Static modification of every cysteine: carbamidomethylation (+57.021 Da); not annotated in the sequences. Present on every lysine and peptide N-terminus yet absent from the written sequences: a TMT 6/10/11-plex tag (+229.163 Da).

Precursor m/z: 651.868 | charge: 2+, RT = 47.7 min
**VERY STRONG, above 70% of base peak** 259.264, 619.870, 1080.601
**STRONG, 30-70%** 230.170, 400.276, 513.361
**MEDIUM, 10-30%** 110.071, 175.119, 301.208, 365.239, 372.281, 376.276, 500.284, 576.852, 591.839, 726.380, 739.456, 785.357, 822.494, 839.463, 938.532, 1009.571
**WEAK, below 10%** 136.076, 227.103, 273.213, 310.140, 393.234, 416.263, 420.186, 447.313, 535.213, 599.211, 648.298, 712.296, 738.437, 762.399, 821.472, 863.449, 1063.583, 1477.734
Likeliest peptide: AVLPEM[Oxidation]IER
Confidence in the match: very high
Modifications: oxidation on M6; Elemental formula: C54[13C]4H100N13[15N]O17S; Monoisotopic mass: 1301.7216 Da; Explained intensity: 48%; Bond coverage: 5 of 8; Organism: Bacillus subtilis; Observed mass: 1301.721 Da
Explained peaks: 175.119 -> y1; 301.208 -> b1; 400.276 -> b2; 513.361 -> b3; 739.456 -> b5; 500.284 -> y4-CH4SO; 726.380 -> y6-CH4SO; 839.463 -> y7-CH4SO; 938.532 -> y8-CH4SO; 822.494 -> b6-CH4SO; 273.213 -> a1; 372.281 -> a2; 619.870 -> p-CH4SO++; 230.170 -> whole tag

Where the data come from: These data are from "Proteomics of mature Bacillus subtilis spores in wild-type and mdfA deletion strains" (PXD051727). The sample material stems from Bacillus subtilis PY79. Conditions of this sample: strain: PY79; material: mature spores; extract: high pH reversed-phase peptide fraction; fraction: 2. Proteolytic enzyme: trypsin. The measurements were made on Orbitrap Fusion.